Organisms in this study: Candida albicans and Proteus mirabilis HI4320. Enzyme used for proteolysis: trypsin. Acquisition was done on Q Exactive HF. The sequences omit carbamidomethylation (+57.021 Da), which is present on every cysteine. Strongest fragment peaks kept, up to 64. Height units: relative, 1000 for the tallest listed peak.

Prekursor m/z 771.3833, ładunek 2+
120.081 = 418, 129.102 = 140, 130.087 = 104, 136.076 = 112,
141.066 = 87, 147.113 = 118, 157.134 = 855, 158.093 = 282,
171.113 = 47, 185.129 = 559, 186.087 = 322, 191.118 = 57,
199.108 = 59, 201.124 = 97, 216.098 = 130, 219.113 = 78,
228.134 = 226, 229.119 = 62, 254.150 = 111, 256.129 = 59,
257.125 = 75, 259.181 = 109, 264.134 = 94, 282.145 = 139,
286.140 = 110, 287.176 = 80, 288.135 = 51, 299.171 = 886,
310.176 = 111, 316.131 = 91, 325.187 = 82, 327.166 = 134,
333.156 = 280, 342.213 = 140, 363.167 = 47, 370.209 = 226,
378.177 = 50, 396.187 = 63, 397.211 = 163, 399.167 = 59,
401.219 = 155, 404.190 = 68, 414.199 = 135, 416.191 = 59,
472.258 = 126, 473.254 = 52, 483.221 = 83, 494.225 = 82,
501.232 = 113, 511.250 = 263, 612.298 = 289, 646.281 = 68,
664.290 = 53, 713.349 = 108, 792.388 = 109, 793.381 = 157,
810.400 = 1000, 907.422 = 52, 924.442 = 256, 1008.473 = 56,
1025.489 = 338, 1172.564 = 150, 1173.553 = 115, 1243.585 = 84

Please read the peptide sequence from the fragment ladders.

The precursor at m/z 771.3833 with charge 2+ has a neutral mass of 1540.752 Da.

y ladder, read from the C-terminal end, beginning with water plus a proton (19.018):
y1 147.113: +128.095 = K
y2 310.176: +163.063 = Y
y3 397.211: +87.035 = S
y4 511.250: +114.039 = N
y5 612.298: +101.048 = T
y6 713.349: +101.051 = T
y7 810.400: +97.051 = P
y8 924.442: +114.042 = N
y9 1025.489: +101.047 = T
y10 1172.564: +147.075 = F
y11 1243.585: +71.021 = A
Delta (MH+ - last y): 298.17 = unidentified residues

Take a proton (1.007) as the start and read the b series from the N-terminus:
b2 185.129: +184.122 = possibly A + L/I (order not shown)
b3 299.171: +114.042 = N
b4 370.209: +71.038 = A

These singly charged ions give only part of the sequence: [184.122 Da]NAFTNPTTNSYK.

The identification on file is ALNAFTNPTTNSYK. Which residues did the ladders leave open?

The gap of 184.122 is AL, calculated 184.121.
The whole peptide comes to 1540.752 Da, against 1540.752 measured.

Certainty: high, 99%
Peak assignments: imm. F 120.081 | y1-H2O 129.102 | y1-NH3 130.087 | imm. Y 136.076 | y1 147.113 | a2 157.134 | internal NA-CO 158.093 | internal PT-CO 171.113 | b2 185.129 | internal NA 186.087 | internal AF-CO 191.118 | internal PT 199.108 | internal TN 216.098 | internal AF 219.113 | internal LN 228.134 | b3-NH3 282.145 | b3 299.171 | y2 310.176 | internal NAF 333.156 | a4 342.213 | internal FTN 363.167 | b4 370.209 | y3 397.211 | internal TNPT 414.199 | y4-NH3 494.225 | internal PTTNS 501.232 | y4 511.250 | y5 612.298 | internal PTTNSY 664.290 | y6 713.349 | y7-H2O 792.388 | y7-NH3 793.381 | y7 810.400 | y8-NH3 907.422 | y8 924.442 | y9-NH3 1008.473 | y9 1025.489 | y10 1172.564 | y11 1243.585